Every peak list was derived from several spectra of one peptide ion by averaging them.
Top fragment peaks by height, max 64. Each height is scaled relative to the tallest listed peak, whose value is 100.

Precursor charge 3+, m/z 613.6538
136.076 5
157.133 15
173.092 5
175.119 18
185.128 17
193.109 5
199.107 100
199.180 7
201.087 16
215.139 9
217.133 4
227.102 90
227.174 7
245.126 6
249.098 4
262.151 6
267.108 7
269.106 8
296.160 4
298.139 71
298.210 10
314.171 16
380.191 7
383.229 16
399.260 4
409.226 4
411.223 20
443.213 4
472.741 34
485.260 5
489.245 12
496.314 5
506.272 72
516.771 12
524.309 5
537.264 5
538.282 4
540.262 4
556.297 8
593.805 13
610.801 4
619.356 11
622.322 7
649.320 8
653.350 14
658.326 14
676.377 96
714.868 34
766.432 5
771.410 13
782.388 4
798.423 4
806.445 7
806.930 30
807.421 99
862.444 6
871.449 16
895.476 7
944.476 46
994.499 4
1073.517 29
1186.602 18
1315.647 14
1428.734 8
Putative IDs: {"PEAILELEHMGLPFSR": "99%"}
Modified residues: none
Elemental formula: C83H131N21O24S
Theoretical neutral mass: 1837.9397 Da
Intensity explained: 94%
From protein: Succinate dehydrogenase flavoprotein subunit (sdhA, P0AC41)
Protein's organism: Escherichia coli
Matched peaks:
157.133 internal-AI-CO
173.092 internal-EA-CO
175.119 y1
185.128 internal-AI
199.107 a2
199.180 internal-IL-CO
201.087 internal-EA
227.102 b2
227.174 internal-IL
245.126 y2-NH3
249.098 internal-EH-H2O
262.151 y2
267.108 internal-EH
269.106 internal-HM
296.160 internal-EAI-H2O
298.139 b3
298.210 internal-AIL
314.171 internal-EAI
380.191 internal-LEH
383.229 a4
411.223 b4
472.741 y8++
485.260 internal-LELE
489.245 y4-NH3
496.314 a5
506.272 y4
516.771 b9++
524.309 b5
537.264 y9++
538.282 y14+++
593.805 y10++
610.801 b11++
619.356 y5
649.320 y11-H2O++
653.350 b6
658.326 y11++
676.377 y6
714.868 y12++
766.432 b7
771.410 y13++
798.423 y14-NH3++
806.930 y14++
807.421 y7
862.444 y15-H2O++
871.449 y15++
895.476 b8
944.476 y8
1073.517 y9
1186.602 y10
1315.647 y11
1428.734 y12

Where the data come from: This one is from Escherichia coli. Frag. method: HCD.